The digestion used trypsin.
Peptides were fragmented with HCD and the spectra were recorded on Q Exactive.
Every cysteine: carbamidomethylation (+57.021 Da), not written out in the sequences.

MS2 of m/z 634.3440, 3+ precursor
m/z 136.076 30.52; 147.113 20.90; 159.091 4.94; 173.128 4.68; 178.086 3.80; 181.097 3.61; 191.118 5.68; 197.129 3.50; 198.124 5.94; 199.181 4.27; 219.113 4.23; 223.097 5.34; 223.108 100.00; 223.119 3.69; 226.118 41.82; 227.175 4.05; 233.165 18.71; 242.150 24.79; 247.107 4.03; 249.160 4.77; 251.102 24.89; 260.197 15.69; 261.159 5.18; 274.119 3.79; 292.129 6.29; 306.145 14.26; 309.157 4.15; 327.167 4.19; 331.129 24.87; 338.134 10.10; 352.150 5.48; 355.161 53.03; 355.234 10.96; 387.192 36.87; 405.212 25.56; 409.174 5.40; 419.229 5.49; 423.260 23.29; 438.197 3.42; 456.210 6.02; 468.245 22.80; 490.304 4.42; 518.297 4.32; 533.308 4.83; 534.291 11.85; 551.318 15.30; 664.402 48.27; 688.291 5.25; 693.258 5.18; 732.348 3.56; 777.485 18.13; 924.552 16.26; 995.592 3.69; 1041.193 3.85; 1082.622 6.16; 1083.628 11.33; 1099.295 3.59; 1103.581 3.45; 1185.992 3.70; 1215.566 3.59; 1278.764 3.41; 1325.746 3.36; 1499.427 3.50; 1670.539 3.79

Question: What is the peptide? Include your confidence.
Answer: SYTPQEISAFILQYIK - high

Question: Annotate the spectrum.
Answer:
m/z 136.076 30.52 imm. Y; 147.113 20.90 y1; 159.091 4.94 unassigned; 173.128 4.68 unassigned; 178.086 3.80 unassigned; 181.097 3.61 unassigned; 191.118 5.68 int AF-CO; 197.129 3.50 unassigned; 198.124 5.94 int PQ-CO; 199.181 4.27 int IL-CO; 219.113 4.23 int AF; 223.097 5.34 unassigned; 223.108 100.00 a2; 223.119 3.69 unassigned; 226.118 41.82 int PQ; 227.175 4.05 int IL; 233.165 18.71 int FI-CO; 242.150 24.79 int LQ; 247.107 4.03 unassigned; 249.160 4.77 unassigned; 251.102 24.89 b2; 260.197 15.69 y2; 261.159 5.18 int FI; 274.119 3.79 unassigned; 292.129 6.29 int QY; 306.145 14.26 int SAF; 309.157 4.15 int TPQ-H2O; 327.167 4.19 int TPQ; 331.129 24.87 unassigned; 338.134 10.10 unassigned; 352.150 5.48 b3; 355.161 53.03 int PQE; 355.234 10.96 int ILQ; 387.192 36.87 unassigned; 405.212 25.56 int LQY; 409.174 5.40 unassigned; 419.229 5.49 int ISAF; 423.260 23.29 y3; 438.197 3.42 unassigned; 456.210 6.02 int TPQE; 468.245 22.80 int PQEI; 490.304 4.42 unassigned; 518.297 4.32 int ILQY; 533.308 4.83 y4-H2O; 534.291 11.85 y4-NH3; 551.318 15.30 y4; 664.402 48.27 y5; 688.291 5.25 b6-H2O; 693.258 5.18 unassigned; 732.348 3.56 unassigned; 777.485 18.13 y6; 924.552 16.26 y7; 995.592 3.69 y8; 1041.193 3.85 unassigned; 1082.622 6.16 y9; 1083.628 11.33 unassigned; 1099.295 3.59 unassigned; 1103.581 3.45 unassigned; 1185.992 3.70 unassigned; 1215.566 3.59 unassigned; 1278.764 3.41 unassigned; 1325.746 3.36 unassigned; 1499.427 3.50 unassigned; 1670.539 3.79 unassigned

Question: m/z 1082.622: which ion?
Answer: m/z 1082.622 represents y9, namely the last 9 residues (SAFILQYIK), charge 1+.

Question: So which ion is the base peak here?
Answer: The peak at m/z 223.108 is a2: the first 2 residues (SY), charge 1+, minus CO.